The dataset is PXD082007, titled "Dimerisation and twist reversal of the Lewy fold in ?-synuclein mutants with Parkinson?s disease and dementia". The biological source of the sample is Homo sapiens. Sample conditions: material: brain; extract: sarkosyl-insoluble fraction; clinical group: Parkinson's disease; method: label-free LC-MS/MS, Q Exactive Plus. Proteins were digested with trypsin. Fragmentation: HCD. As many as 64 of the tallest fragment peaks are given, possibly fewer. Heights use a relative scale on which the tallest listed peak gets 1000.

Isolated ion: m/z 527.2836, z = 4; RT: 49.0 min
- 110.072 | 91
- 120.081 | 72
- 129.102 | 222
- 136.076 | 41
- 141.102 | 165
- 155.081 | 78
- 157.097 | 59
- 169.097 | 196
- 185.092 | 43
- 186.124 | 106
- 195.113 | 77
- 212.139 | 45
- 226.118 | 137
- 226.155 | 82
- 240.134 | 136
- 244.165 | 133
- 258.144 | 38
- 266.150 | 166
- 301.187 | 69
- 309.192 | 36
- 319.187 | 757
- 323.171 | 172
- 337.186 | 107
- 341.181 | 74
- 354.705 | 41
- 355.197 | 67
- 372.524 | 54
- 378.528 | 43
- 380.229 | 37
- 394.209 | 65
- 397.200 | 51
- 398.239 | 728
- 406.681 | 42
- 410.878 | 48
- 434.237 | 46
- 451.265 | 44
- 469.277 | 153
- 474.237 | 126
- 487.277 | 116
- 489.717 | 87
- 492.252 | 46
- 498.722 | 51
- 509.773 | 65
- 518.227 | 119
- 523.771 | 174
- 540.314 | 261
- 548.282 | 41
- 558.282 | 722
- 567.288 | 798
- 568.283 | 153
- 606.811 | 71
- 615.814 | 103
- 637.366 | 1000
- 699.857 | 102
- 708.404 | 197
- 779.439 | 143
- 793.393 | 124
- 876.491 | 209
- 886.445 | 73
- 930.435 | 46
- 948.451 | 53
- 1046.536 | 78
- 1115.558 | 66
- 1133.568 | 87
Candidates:
1) GKGSTHPQPGVSPPAAPAAPGPK [99%]
Modifications: none; Calculated monoisotopic mass: 2105.1018 Da; Mass error: +1.7 ppm; Share of listed intensity explained: 88%; Taxon: Homo sapiens; Measured neutral mass: 2105.105 Da; Peptide ends: one end was not made by the enzyme
Ions assigned: immonium H (110.072), y1-H2O (129.102), int PG (155.081), int GV (157.097), b2-NH3 (169.097), int SP (185.092), b2 (186.124), int PP (195.113), b3-NH3 (226.118), y2-H2O (226.155), int PAA (240.134), y2 (244.165), int PPA (266.150), y3 (301.187), y7 2+ (319.187), int PQP (323.171), int PPAA (337.186), int PGVS (341.181), y8 2+ (354.705), b12 3+ (378.528), y4-H2O (380.229), int PAAPG (394.209), b8 2+ (397.200), y4 (398.239), b13 3+ (410.878), int PPAAP (434.237), y5 (469.277), b10 2+ (474.237), y11 2+ (487.277), b11 2+ (523.771), y6 (540.314), b12-H2O 2+ (558.282), b12 2+ (567.288), b6 (568.283), b13-H2O 2+ (606.811), b13 2+ (615.814), y7 (637.366), b15 2+ (699.857), y8 (708.404), y9 (779.439), b8 (793.393), y10 (876.491), b10-NH3 (930.435), b11 (1046.536), b12-H2O (1115.558), b12 (1133.568)